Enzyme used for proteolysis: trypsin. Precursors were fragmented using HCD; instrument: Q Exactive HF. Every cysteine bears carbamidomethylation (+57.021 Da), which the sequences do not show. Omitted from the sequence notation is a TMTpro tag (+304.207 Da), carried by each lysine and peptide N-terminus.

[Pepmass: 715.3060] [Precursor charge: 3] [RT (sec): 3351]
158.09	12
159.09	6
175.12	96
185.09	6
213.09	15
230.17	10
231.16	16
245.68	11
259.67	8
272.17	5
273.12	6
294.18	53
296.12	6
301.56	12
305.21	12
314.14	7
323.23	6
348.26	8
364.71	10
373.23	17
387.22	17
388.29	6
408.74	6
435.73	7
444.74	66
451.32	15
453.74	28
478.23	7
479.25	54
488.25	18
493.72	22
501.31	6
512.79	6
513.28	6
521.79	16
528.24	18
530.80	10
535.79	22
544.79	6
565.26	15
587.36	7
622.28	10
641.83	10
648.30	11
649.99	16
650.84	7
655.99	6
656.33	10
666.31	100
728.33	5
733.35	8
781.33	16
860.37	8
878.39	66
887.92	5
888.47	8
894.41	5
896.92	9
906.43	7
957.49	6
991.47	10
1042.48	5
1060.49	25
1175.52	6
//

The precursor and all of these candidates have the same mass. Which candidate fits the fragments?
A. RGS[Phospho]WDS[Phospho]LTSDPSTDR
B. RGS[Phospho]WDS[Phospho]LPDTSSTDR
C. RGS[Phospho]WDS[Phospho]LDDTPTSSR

Final answer: B, RGS[Phospho]WDS[Phospho]LPDTSSTDR.

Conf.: very high, 99%
Marked peaks: 158.09 (y1-NH3); 159.09 (W immonium); 175.12 (y1); 185.09 (int PD-CO); 213.09 (int PD); 231.16 (b1++); 259.67 (b2++); 273.12 (y2-NH3); 294.18 (b3-H3PO4++); 296.12 (int PDT-H2O); 305.21 (intact tag); 314.14 (int PDT); 387.22 (b4-H3PO4++); 444.74 (b5-H3PO4++); 478.23 (y4); 493.72 (b5++); 501.31 (b2-NH3); 528.24 (b6-H3PO4++); 565.26 (y5); 587.36 (b3-H3PO4); 648.30 (y6-H2O); 666.31 (y6); 781.33 (y7); 860.37 (y8-H2O); 878.39 (y8); 888.47 (b5-H3PO4); 991.47 (y9); 1060.49 (y10-H3PO4); 1175.52 (y11-H3PO4)